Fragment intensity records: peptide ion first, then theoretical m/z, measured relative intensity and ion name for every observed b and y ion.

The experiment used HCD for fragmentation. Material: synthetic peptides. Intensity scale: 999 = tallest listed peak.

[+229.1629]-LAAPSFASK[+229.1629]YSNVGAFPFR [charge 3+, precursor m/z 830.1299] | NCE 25
- 175.119 (333) <y1>
- 343.254 (666) <b1>
- 414.291 (666) <b2>
- 485.328 (999) <b3>

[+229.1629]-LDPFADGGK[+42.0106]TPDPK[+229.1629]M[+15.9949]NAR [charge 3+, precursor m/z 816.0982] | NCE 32
- 175.119 (80) <y1>
- 246.156 (20) <y2>
- 343.254 (140) <b1>
- 360.199 (20) <y3>
- 458.281 (989) <b2>
- 481.276 (999) <y6²⁺>
- 587.316 (60) <y8²⁺>
- 637.335 (20) <b10²⁺>
- 637.840 (50) <y9²⁺>
- 702.402 (40) <b4>
- 773.440 (60) <b5>
- 779.914 (120) <y12²⁺>
- 888.466 (180) <b6>
- 945.488 (20) <b7>
- 961.545 (60) <y6>
- 995.007 (80) <y16²⁺>
- 1002.509 (30) <b8>
- 1052.520 (10) <y17²⁺>
- 1136.588 (10) <b17²⁺>
- 1172.615 (30) <b9>
- 1173.625 (50) <y8>
- 1273.663 (20) <b10>
- 1274.672 (30) <y9>
- 1485.742 (100) <b12>

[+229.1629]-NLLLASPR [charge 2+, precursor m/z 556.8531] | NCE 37
- 175.119 (320) <y1>
- 272.172 (270) <y2>
- 344.213 (519) <b1>
- 359.204 (120) <y3>
- 385.250 (20) <y7²⁺>
- 430.241 (140) <y4>
- 457.297 (599) <b2>
- 543.325 (240) <y5>
- 570.381 (999) <b3>
- 656.409 (340) <y6>
- 683.465 (829) <b4>
- 754.502 (669) <b5>
- 769.493 (330) <y7>
- 841.534 (470) <b6>

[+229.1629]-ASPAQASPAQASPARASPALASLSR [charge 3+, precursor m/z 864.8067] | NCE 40
- 175.119 (676) <y1>
- 262.151 (111) <y2>
- 301.207 (959) <b1>
- 359.216 (50) <y7²⁺>
- 375.235 (61) <y3>
- 388.239 (999) <b2>
- 407.743 (40) <y8²⁺>
- 462.267 (111) <y4>
- 485.292 (30) <b3>
- 533.304 (131) <y5>
- 556.329 (474) <b4>
- 646.388 (71) <y6>
- 648.873 (151) <y13²⁺>
- 684.388 (616) <b5>
- 692.389 (121) <y14²⁺>
- 717.425 (40) <y7>
- 727.907 (91) <y15²⁺>
- 755.425 (504) <b6>
- 791.937 (50) <y16²⁺>
- 810.936 (111) <b15²⁺>
- 814.478 (545) <y8>
- 827.455 (50) <y17²⁺>
- 842.457 (818) <b7>
- 846.455 (40) <b16²⁺>
- 875.982 (424) <y18²⁺>
- 889.971 (91) <b17²⁺>
- 901.510 (282) <y9>
- 919.498 (333) <y19²⁺>
- 938.497 (30) <b18²⁺>
- 955.016 (313) <y20²⁺>
- 972.547 (434) <y10>
- 974.016 (182) <b19²⁺>
- 1010.547 (252) <b9>
- 1019.045 (172) <y21²⁺>
- 1030.558 (172) <b20²⁺>
- 1054.564 (182) <y22²⁺>
- 1066.077 (121) <b21²⁺>
- 1103.090 (908) <y23²⁺>
- 1109.593 (151) <b22²⁺>
- 1138.605 (121) <b10>
- 1146.606 (474) <y24²⁺>
- 1209.642 (404) <b11>
- 1296.675 (91) <b12>
- 1691.903 (30) <b16>

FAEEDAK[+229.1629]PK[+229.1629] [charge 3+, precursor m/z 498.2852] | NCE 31
- 219.113 (330) <b2>
- 237.168 (50) <y2²⁺>
- 348.155 (80) <b3>
- 376.276 (70) <y1>
- 415.797 (140) <y3²⁺>
- 451.315 (360) <y4²⁺>
- 473.328 (739) <y2>
- 477.198 (20) <b4>
- 508.829 (350) <y5²⁺>
- 510.764 (30) <b7²⁺>
- 573.350 (500) <y6²⁺>
- 592.225 (20) <b5>
- 637.871 (999) <y7²⁺>
- 673.390 (519) <y8²⁺>

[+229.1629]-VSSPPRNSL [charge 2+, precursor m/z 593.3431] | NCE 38
- 132.102 (40) <y1>
- 219.134 (150) <y2>
- 329.239 (529) <b1>
- 333.177 (30) <y3>
- 416.271 (310) <b2>
- 427.258 (509) <b6²⁺>
- 484.280 (190) <b7²⁺>
- 489.278 (40) <y4>
- 503.303 (999) <b3>
- 527.796 (210) <b8²⁺>
- 586.331 (60) <y5>
- 600.355 (30) <b4>
- 683.383 (330) <y6>
- 697.408 (20) <b5>
- 770.416 (150) <y7>
- 853.509 (10) <b6>
- 857.448 (599) <y8>

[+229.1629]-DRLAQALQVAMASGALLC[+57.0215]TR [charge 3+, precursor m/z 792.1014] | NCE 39
- 175.119 (130) <y1>
- 251.153 (20) <b2²⁺>
- 276.167 (50) <y2>
- 343.213 (20) <b4²⁺>
- 345.197 (50) <b1>
- 407.243 (130) <b5²⁺>
- 436.197 (70) <y3>
- 442.761 (220) <b6²⁺>
- 499.303 (320) <b7²⁺>
- 563.333 (999) <b8²⁺>
- 612.867 (320) <b9²⁺>
- 648.385 (360) <b10²⁺>
- 662.365 (70) <y5>
- 713.906 (40) <b11²⁺>
- 733.403 (40) <y6>
- 749.424 (50) <b12²⁺>
- 790.424 (120) <y7>
- 792.940 (80) <b13²⁺>
- 813.478 (50) <b5>
- 821.451 (30) <b14²⁺>
- 877.456 (250) <y8>
- 884.515 (100) <b6>
- 948.493 (240) <y9>
- 997.599 (110) <b7>
- 1079.534 (170) <y10>
- 1125.658 (80) <b8>
- 1150.571 (210) <y11>
- 1249.639 (90) <y12>
- 1377.698 (40) <y13>
- 1426.804 (30) <b11>

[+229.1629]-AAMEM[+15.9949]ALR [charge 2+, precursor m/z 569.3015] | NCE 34
- 175.119 (999) <y1>
- 288.203 (60) <y2>
- 301.207 (330) <b1>
- 359.240 (100) <y3>
- 372.244 (200) <b2>
- 503.285 (230) <b3>
- 506.276 (90) <y4>
- 632.328 (320) <b4>
- 779.363 (60) <b5>
- 837.396 (30) <y7>
- 850.400 (100) <b6>
- 963.484 (40) <b7>

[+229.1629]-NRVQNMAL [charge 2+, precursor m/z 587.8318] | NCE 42
- 132.102 (290) <y1>
- 203.139 (240) <y2>
- 344.213 (130) <b1>
- 364.224 (220) <b4²⁺>
- 421.246 (999) <b5²⁺>
- 486.766 (569) <b6²⁺>
- 500.314 (90) <b2>
- 522.285 (190) <b7²⁺>
- 599.383 (90) <b3>
- 727.441 (90) <b4>
- 841.484 (360) <b5>
- 972.525 (80) <b6>